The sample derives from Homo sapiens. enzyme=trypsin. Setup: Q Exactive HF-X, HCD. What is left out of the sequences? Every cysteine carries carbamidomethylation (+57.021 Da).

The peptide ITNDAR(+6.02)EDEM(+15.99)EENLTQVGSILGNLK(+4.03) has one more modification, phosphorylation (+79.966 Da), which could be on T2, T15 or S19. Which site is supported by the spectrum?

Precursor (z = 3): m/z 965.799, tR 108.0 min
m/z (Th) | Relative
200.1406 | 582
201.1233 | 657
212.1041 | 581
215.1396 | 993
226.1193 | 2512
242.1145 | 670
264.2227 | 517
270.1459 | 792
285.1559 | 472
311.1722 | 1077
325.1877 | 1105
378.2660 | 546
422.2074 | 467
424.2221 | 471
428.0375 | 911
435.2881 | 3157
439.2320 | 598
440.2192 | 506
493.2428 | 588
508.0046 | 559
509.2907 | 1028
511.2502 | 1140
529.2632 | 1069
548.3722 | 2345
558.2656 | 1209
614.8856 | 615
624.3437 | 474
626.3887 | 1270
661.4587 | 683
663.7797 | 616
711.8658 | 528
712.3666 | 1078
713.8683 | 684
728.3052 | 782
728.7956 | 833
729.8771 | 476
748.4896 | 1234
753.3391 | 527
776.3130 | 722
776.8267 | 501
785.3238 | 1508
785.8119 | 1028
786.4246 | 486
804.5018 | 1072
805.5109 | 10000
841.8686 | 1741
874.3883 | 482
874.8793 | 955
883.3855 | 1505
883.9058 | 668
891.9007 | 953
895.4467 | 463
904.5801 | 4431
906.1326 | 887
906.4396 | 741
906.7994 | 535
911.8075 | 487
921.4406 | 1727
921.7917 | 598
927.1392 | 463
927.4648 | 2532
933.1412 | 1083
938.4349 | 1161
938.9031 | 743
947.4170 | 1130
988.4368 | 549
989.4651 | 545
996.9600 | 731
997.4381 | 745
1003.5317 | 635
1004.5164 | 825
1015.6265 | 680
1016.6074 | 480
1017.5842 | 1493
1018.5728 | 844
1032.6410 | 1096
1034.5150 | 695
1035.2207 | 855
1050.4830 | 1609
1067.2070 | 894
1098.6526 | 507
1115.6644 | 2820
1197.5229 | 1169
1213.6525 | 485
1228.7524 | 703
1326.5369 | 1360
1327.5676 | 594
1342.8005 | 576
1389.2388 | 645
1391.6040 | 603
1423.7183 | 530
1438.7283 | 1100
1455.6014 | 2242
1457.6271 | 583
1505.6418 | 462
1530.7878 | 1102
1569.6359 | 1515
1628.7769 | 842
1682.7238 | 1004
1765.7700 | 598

T15 accounts for y7 at 748.4896, y8 at 805.5109 and y9 at 904.5801, which S19 cannot do. Fits T15, not T2: b14^2 at 841.8686, b8 at 921.4406 and b12 at 1455.6014. With the modification at T15, the peptide reads ITNDAR(+6.02)EDEM(+15.99)EENLT(+79.97)QVGSILGNLK(+4.03).

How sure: high
Annotation: int. SI 201.1233, b2 215.1396, y2 264.2227, int. QVG 285.1559, b3-H2O 311.1722, y3 378.2660, y4 435.2881, y5 548.3722, y12-H3PO4^2 614.8856, y6 661.4587, b11^2 663.7797, b12^2 728.3052, y7 748.4896, b13^2 785.3238, y8 805.5109, b14^2 841.8686, b15-H3PO4^2 883.3855, y9 904.5801, b8 921.4406, parent-H3PO4^3 933.1412, b16-H3PO4^2 947.4170, b17-H3PO4^2 996.9600, y10 1032.6410, b9 1050.4830, b10 1197.5229, y11 1213.6525, y12-H3PO4 1228.7524, y13-H3PO4 1342.8005, b12-CH4SO 1391.6040, b12 1455.6014, b13-CH4SO 1505.6418, b13 1569.6359, b14 1682.7238, b15-H3PO4 1765.7700